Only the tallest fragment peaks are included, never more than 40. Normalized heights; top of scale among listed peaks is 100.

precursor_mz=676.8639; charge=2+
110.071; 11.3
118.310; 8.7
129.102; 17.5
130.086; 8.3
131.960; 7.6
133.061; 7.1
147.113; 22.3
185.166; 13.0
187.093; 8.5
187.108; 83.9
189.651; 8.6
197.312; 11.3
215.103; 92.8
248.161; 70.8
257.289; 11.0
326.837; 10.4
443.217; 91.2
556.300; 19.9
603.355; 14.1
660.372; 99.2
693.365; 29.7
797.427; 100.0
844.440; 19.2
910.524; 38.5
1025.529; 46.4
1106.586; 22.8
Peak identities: 147.113 -> y1, 248.161 -> y2, 603.355 -> y5, 660.372 -> y6, 797.427 -> y7, 910.524 -> y8, 1025.529 -> y9, 215.103 -> b2, 443.217 -> b4, 556.300 -> b5, 693.365 -> b6, 129.102 -> y1-H2O, 130.086 -> y1-NH3, 187.108 -> a2, 110.071 -> imm(H)
Best candidate: DVLDLHGNQITK
Probability: 0.99
Runners-up: none
Chemical formula: C58H97N17O20 | Explained intensity: 85% | Cleavages seen: 8 of 11 | Protein match: Leucine-rich repeat-containing protein 49 (LRRC49, Q8IUZ0) | Residues: 181-192 | Species: Homo sapiens | Observed mass: 1351.713 Da

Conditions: The sample comes from Homo sapiens. Note that fragmentation was by HCD.